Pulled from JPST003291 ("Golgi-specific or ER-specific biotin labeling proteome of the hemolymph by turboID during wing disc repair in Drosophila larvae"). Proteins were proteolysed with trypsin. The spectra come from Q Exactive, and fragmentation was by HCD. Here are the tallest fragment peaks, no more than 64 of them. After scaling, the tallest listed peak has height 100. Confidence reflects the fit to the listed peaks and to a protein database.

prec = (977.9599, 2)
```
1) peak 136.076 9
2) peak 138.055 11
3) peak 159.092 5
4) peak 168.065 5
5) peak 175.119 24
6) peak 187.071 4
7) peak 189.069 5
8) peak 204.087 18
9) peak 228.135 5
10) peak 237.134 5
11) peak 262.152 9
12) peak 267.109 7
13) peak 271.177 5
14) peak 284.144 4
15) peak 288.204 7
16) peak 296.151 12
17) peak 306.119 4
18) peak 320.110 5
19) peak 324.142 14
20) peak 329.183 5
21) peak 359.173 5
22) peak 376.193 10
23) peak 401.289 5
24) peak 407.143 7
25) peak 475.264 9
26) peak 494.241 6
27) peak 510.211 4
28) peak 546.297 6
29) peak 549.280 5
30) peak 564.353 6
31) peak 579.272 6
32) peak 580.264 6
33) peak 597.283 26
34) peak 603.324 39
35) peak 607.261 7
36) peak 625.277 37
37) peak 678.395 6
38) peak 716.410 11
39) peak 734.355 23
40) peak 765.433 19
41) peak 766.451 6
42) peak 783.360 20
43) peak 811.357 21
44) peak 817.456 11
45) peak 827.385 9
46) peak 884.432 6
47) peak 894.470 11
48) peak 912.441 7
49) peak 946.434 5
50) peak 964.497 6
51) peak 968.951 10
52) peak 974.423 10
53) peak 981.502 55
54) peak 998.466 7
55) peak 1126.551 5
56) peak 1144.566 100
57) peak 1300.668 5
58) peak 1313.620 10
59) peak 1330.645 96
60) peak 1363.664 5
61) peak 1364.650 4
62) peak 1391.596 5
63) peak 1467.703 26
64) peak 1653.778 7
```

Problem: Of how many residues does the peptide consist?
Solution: It contains 16 residues.

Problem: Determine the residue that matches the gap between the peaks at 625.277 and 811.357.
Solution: Here the gap is 186.080, a match for tryptophan (W) with its residue mass of 186.079.

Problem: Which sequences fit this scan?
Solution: MGLGEHWYSESNYILR, probability 0.99

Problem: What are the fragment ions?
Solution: 1144.57 = y9 | 1330.65 = y10 | 981.50 = y8 | 625.28 = b6 | 1467.70 = y11 | 597.28 = a6 | 175.12 = y1 | 734.36 = y11(2+) | 811.36 = b7 | 783.36 = a7 | 765.43 = y6 | 894.47 = y7 | 968.95 = precursor-H2O(2+) | 1313.62 = y10-NH3 | 974.42 = b8 | 827.39 = y13(2+) | 136.08 = imm Y | 267.11 = int EH | 912.44 = y15(2+) | 288.20 = y2 | 607.26 = b6-H2O | 1653.78 = y13 | 678.40 = y5 | 564.35 = y4 | 401.29 = y3 | 359.17 = b4 | 1126.55 = y9-H2O | 271.18 = y2-NH3 | 159.09 = imm W | 228.14 = int GLG | 189.07 = b2 | 284.14 = b3-H2O | 510.21 = int GEHW | 187.07 = int GE